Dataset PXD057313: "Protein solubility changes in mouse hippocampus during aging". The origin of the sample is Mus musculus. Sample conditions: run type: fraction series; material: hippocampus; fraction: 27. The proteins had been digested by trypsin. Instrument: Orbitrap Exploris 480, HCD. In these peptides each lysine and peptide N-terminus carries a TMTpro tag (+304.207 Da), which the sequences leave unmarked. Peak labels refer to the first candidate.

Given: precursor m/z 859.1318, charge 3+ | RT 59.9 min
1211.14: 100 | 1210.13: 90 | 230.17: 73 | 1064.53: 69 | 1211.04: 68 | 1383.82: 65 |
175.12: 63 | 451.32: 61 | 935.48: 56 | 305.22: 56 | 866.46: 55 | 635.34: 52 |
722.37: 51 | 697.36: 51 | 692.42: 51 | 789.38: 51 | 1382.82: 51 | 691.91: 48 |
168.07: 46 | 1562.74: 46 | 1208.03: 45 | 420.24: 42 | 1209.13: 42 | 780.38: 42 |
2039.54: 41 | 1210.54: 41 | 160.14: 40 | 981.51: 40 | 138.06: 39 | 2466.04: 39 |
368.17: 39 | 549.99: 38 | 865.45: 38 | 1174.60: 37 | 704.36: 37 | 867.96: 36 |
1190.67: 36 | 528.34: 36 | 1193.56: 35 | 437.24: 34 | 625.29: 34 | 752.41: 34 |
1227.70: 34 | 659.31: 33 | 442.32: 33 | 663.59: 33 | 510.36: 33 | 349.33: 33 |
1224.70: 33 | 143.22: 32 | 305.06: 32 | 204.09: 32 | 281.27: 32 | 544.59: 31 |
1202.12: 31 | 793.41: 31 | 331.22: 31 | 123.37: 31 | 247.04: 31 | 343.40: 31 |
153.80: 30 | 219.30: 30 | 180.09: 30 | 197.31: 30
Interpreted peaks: 451.32 y1, 442.32 y2++, 528.34 y4++, 1382.82 y7, 691.91 y7++, 420.24 b1, 635.34 b3, 722.37 b4, 793.41 b5, 935.48 b7, 1064.53 b8, 1193.56 b9, 704.36 b4-H2O, 305.22 whole tag, 692.42 y7++ M+1, 1383.82 y7 M+1
Candidates, best first:
* DSQSAAAEEPETDGKK (99%)
Modifications: only the fixed ones
Monoisotopic mass: 2574.3595 Da
Matched intensity: 28%
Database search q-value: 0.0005
Protein: Protein PRRC2A (Prrc2a, Q7TSC1)
Protein positions: 360-375
Organism: Mus musculus
Order not shown by the fragments: S2-Q3, P10-T12, D13-G14